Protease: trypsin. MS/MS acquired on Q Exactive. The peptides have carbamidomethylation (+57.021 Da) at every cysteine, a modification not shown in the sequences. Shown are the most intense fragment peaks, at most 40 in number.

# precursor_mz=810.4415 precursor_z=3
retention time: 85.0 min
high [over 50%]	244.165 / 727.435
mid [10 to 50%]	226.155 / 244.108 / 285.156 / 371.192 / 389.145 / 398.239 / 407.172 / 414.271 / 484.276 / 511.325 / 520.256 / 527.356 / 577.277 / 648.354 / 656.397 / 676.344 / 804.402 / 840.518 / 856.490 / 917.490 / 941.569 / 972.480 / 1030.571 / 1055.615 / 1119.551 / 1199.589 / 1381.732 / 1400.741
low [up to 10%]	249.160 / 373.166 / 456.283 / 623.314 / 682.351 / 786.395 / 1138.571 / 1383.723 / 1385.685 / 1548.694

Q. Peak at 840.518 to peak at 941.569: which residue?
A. Measured gap 101.051 versus residue mass 101.048: a match to threonine (T).

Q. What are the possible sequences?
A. YGWLGVQLIGTDANTIAELGIPK [0.99]

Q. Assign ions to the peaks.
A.
244.165 → y2
414.271 → y4
527.356 → y5
656.397 → y6
727.435 → y7
840.518 → y8
941.569 → y9
1055.615 → y10
407.172 → b3
520.256 → b4
577.277 → b5
676.344 → b6
804.402 → b7
917.490 → b8
1030.571 → b9
226.155 → y2-18
1381.732 → y14-18
786.395 → b7-18
648.354 → a6
244.108 → int(GW)
285.156 → int(GVQ)
371.192 → int(AELG)
398.239 → int(LGVQ)

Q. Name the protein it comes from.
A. Do family serine endopeptidase (FUT82_02860, A0A0B7GXS8, Treponema phagedenis), residues 301 to 323.

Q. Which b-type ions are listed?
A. b3, b4, b5, b6, b7, b8 and b9.

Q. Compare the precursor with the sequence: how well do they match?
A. Calculation gives m/z 810.4407, hence an error of +1.0 ppm.